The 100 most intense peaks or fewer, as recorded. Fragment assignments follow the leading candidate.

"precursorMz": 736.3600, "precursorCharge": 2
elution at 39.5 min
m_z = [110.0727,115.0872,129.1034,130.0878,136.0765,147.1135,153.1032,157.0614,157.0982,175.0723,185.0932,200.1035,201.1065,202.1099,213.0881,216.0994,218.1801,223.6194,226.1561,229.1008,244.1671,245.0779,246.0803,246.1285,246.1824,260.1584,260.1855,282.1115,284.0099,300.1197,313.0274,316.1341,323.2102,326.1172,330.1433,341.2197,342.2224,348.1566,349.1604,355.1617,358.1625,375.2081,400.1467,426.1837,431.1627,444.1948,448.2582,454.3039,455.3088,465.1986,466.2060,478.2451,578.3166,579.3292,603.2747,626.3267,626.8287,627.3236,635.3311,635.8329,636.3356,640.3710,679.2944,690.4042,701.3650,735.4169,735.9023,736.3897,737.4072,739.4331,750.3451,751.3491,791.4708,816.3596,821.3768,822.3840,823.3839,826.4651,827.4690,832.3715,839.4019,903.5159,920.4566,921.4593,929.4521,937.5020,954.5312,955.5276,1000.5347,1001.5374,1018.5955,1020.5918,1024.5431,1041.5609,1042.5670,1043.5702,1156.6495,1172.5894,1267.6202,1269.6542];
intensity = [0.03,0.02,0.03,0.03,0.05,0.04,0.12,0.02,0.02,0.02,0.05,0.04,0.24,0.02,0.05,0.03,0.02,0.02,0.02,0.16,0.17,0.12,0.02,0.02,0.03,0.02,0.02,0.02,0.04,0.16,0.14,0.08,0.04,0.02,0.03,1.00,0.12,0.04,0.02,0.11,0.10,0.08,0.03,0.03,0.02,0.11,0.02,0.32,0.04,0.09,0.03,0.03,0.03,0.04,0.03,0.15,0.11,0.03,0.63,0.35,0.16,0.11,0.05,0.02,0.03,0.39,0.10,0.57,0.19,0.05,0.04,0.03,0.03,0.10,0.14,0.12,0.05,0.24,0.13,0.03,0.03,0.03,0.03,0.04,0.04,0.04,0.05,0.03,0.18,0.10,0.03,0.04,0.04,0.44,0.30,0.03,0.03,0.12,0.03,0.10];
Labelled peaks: 147.1135 -> y1 +K, 244.1671 -> y2 +P, 341.2197 -> y3 +P, 454.3039 -> y4 +L, 640.3710 -> y6 +AD, 739.4331 -> y7 +V, 826.4651 -> y8 +S, 954.5312 -> y9 +Q, 1041.5609 -> y10 +S, 1172.5894 -> y11 +M, 1269.6542 -> y12 +P, 635.3311 -> y12^2, 300.1197 -> b3 +SDP, 431.1627 -> b4 +M, 129.1034 -> y1-18, 130.0878 -> y1-17, 226.1561 -> y2-18, 323.2102 -> y3-18, 937.5020 -> y9-17, 1024.5431 -> y10-17, 626.3267 -> y12-18^2, 282.1115 -> b3-18, 175.0723 -> a2, 185.0932 -> internal DP-28, 201.1065 -> internal PM-28, 213.0881 -> internal DP, 216.0994 -> internal SQ, 229.1008 -> internal PM, 316.1341 -> internal PMS, 444.1948 -> internal PMSQ, 202.1099 -> internal PM-28+i, 342.2224 -> y3+i, 455.3088 -> y4+i, 626.8287 -> y12-18^2+i, 635.8329 -> y12^2+i, 636.3356 -> y12^2+2i, 827.4690 -> y8+i, 955.5276 -> y9+i, 1042.5670 -> y10+i, 1043.5702 -> y10+2i
What it could be:
* SDPMSQSVADLPPK [almost certain, 99%]
Elemental formula: C62H102N16O23S
Mass error: +2.0 ppm
Matched intensity: 59%
Bonds covered: 11 of 13
Source protein: G protein-activated inward rectifier potassium channel 1 (KCNJ3, P48549)
Precursor neutral mass: 1470.705 Da

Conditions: The sample is from Homo sapiens. The peptide ions were fragmented by HCD.